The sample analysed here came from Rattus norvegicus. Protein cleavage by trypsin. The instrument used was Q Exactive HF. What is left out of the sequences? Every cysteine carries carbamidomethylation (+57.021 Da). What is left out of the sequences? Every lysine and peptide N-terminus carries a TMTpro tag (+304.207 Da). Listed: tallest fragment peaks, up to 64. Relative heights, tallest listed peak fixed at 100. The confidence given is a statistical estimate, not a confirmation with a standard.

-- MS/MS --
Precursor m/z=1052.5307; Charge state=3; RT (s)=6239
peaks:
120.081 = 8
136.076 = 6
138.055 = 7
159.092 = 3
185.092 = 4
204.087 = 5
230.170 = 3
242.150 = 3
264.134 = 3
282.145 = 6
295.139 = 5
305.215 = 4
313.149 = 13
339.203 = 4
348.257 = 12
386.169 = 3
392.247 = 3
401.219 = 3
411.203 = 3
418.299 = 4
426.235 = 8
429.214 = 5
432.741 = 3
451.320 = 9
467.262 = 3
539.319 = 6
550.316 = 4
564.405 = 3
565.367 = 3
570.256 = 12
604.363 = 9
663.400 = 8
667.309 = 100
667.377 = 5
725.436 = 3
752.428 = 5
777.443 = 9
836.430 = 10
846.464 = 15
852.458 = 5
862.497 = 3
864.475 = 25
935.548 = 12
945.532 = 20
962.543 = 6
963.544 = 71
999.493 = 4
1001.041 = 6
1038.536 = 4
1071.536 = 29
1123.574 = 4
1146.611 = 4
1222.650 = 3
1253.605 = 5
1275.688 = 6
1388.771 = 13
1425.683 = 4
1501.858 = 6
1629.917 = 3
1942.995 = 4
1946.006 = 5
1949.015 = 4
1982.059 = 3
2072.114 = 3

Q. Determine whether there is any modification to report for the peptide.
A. Modifications to report: none.

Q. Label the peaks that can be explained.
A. 667.309 -> y6 | 963.544 -> b7 | 864.475 -> b6 | 945.532 -> b7-H2O | 846.464 -> b6-H2O | 1388.771 -> b11 | 313.149 -> internal PSQ | 570.256 -> y5 | 935.548 -> a7 | 777.443 -> b5 | 426.235 -> internal PSQI | 663.400 -> b4 | 120.081 -> imm. F | 1501.858 -> b12 | 282.145 -> internal PPS | 1275.688 -> b10 | 136.076 -> imm. Y | 539.319 -> internal PSQIL | 667.377 -> internal PSQILQ | 295.139 -> internal PSQ-H2O | 429.214 -> internal PPSF | 550.316 -> b3 | 305.215 -> whole tag | 185.092 -> internal PS | 159.092 -> imm. W | 242.150 -> internal QI | 2072.114 -> b17 | 392.247 -> b1 | 264.134 -> internal PPS-H2O | 1629.917 -> b13 | 386.169 -> y3

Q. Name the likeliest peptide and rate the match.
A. STGLNSVPSQILQGQWAAQSMPPSFGY
Probability correct: 0.99

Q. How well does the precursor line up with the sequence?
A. -0.5 ppm, based on a calculated m/z of 1052.5312.